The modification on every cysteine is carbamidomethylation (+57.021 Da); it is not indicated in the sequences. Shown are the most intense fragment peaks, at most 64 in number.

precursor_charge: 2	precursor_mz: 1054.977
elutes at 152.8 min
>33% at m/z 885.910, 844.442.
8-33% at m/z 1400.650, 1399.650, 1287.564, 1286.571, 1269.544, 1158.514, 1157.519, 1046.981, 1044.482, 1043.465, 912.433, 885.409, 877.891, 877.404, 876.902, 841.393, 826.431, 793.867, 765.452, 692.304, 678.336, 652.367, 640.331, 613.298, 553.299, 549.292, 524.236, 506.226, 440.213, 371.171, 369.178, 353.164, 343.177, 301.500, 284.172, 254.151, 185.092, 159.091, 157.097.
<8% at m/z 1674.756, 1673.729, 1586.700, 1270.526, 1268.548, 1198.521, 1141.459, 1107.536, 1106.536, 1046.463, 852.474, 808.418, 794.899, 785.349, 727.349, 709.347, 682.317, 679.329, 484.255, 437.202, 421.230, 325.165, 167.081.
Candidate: [Gln->pyro-Glu]-QEVPSWLENMAYEQHHK (99%)
Modifications: cyclisation to pyroglutamate on the N-terminus | Share of listed intensity explained: 35% | Backbone bonds with an ion: 13 of 16 | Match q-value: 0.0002 | Precursor neutral mass: 2107.939 Da | Order not shown by the fragments: Q1-V3, H16-K17
Peak assignments:
159.091 → imm W
284.172 → y2
353.164 → internal PSW-H2O
371.171 → internal PSW
421.230 → y3
437.202 → b4
484.255 → internal PSWL
506.226 → b5-H2O
524.236 → b5
549.292 → y4
613.298 → internal PSWLE
678.336 → y5
692.304 → b6-H2O
841.393 → y6
876.902 → y14-NH3^2
877.404 → y14-NH3^2 13C
885.409 → y14^2
912.433 → y7
1043.465 → y8
1046.463 → p-NH3^2
1157.519 → y9
1268.548 → b11
1269.544 → y10-NH3
1286.571 → y10
1399.650 → y11

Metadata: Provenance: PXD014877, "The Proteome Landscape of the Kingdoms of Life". Conditions of this sample: organism: Gallus gallus; fraction: high-pH fraction 7. Peptides were produced with trypsin as the protease. Tandem mass spectra were obtained on Q Exactive by means of HCD fragmentation.